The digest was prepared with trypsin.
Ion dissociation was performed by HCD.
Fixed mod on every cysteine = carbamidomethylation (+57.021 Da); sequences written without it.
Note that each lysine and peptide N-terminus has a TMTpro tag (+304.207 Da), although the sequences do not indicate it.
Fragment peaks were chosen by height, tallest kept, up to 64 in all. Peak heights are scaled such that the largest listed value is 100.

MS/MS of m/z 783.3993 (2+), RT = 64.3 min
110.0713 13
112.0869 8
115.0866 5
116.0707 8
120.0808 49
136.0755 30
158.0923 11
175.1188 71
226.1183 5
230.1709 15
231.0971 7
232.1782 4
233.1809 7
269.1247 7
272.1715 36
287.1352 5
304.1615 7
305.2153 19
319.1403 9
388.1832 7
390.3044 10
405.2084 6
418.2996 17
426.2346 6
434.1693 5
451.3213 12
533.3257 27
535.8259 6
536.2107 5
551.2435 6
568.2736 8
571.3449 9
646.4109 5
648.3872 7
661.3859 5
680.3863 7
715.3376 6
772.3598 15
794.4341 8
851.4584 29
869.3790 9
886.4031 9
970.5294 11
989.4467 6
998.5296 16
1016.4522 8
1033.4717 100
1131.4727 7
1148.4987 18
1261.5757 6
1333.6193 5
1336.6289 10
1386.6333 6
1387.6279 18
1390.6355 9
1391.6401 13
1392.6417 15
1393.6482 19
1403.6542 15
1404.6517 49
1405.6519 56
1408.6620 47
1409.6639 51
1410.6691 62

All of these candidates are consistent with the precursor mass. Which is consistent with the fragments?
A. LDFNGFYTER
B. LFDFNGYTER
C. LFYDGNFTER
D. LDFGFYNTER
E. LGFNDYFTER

Choice A (LDFNGFYTER). Compare the matched b and y ions: 15 for A, 9 for B, 5 for C, 9 for D and 7 for E.

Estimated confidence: 0.99
Fragment matches:
* 1033.4717 = y8+
* 175.1188 = y1+
* 120.0808 = imm F
* 136.0755 = imm Y
* 851.4584 = b5+
* 533.3257 = b2+
* 305.2153 = whole tag
* 1148.4987 = y9+
* 418.2996 = b1+
* 998.5296 = b6+
* 772.3598 = y6+
* 158.0923 = y1-NH3+
* 970.5294 = a6+
* 390.3044 = a1+
* 869.3790 = y7-NH3+
* 886.4031 = y7+
* 319.1403 = internal-FNG
* 794.4341 = b4+
* 1016.4522 = y8-NH3+
* 568.2736 = y4+
* 112.0869 = imm R-NH3
* 304.1615 = y2+
* 680.3863 = b3+
* 1131.4727 = y9-NH3+
* 231.0971 = internal-TE
* 388.1832 = y3-NH3+
* 551.2435 = y4-NH3+
* 405.2084 = y3+
* 715.3376 = y5+
* 434.1693 = internal-DFNG
* 287.1352 = y2-NH3+